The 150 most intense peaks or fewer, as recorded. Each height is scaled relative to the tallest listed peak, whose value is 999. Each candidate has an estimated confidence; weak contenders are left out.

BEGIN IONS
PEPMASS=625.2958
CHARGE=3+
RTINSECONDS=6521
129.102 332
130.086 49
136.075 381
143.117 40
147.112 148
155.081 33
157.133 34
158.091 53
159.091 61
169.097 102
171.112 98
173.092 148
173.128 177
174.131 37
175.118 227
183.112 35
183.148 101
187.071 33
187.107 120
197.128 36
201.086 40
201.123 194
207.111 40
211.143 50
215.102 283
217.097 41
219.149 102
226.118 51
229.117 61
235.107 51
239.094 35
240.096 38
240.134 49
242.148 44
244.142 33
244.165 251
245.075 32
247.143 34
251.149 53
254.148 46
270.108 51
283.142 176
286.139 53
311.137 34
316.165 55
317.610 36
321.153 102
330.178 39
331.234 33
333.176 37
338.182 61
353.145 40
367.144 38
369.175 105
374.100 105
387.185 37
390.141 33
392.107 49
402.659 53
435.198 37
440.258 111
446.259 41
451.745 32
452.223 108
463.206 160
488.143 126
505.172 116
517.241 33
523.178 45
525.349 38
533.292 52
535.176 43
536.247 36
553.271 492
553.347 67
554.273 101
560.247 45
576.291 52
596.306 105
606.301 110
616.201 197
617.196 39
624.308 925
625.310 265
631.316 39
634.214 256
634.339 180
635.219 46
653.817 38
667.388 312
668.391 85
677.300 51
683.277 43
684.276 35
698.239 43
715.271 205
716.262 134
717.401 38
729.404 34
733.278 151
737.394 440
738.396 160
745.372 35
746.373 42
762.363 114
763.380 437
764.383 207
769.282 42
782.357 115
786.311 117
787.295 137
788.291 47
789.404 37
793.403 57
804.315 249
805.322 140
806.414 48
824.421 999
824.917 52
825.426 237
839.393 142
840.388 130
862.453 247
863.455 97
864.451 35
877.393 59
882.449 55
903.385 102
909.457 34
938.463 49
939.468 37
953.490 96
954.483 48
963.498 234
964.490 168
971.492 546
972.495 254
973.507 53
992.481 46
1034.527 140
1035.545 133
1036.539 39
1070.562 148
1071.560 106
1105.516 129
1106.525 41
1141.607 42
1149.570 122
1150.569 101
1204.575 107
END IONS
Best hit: EDM[Oxidation]NQVAVFSLATNYR
Reliability: 99%
Mods: oxidation on M3 | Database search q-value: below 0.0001 | Source protein: Single-stranded DNA-binding protein (MEDL_68606, A0A8S3VKU0) | Protein positions: 52-67 | Organism: Mytilus edulis
Peak labels: Imm-Y at 136.075 | int(VA-CO) at 143.117 | int(AT-H2O) at 155.081 | y1-NH3 at 158.091 | int(VA) at 171.112 | int(AT) at 173.092 | int(SL-CO) at 173.128 | int(SL-CO) 13C at 174.131 | y1 at 175.118 | int(SL-H2O) at 183.112 | int(SL) at 201.123 | int(FS-CO) at 207.111 | int(FS-H2O) at 217.097 | int(VF-CO) at 219.149 | int(FS) at 235.107 | b2 at 245.075 | int(VF) at 247.143 | y2-NH3 at 321.153 | y2 at 338.182 | b3-H2O at 374.100 | int(M[Oxidation]NQ) at 390.141 | b3 at 392.107 | y3-NH3 at 435.198 | y3 at 452.223 | b4-H2O at 488.143 | int(DM[Oxidation]NQ) at 505.172 | y4-NH3 at 536.247 | y4 at 553.271 | y4 13C at 554.273 | y5-H2O at 606.301 | b5-H2O at 616.201 | b5 at 634.214 | b5 13C at 635.219 | b6-H2O at 715.271 | b6-NH3 at 716.262 | b6 at 733.278 | y6 at 737.394 | y6 13C at 738.396 | b7-H2O at 786.311 | b7-NH3 at 787.295 | b7-NH3 13C at 788.291 | b7 at 804.315 | b7 13C at 805.322 | y7-H2O at 806.414 | y7 at 824.421 | y7 13C at 825.426 | b8-CH4SO at 839.393 | b8 at 903.385 | y8-H2O at 953.490 | y8 at 971.492 | y8 13C at 972.495 | y8 13C2 at 973.507 | y9 at 1070.562 | y9 13C at 1071.560 | y10 at 1141.607

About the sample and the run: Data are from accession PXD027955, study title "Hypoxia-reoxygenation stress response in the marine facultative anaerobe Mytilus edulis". Origin (species): Mytilus edulis. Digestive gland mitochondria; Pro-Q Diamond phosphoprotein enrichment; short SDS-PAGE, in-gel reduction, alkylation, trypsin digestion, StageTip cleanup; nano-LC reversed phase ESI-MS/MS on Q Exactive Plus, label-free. Sample details: material: digestive gland mitochondria; extract: phosphoprotein enrichment; treatment: hypoxia-reoxygenation (10 min anoxia, 15 min reoxygenation). The enzyme used for digestion was trypsin.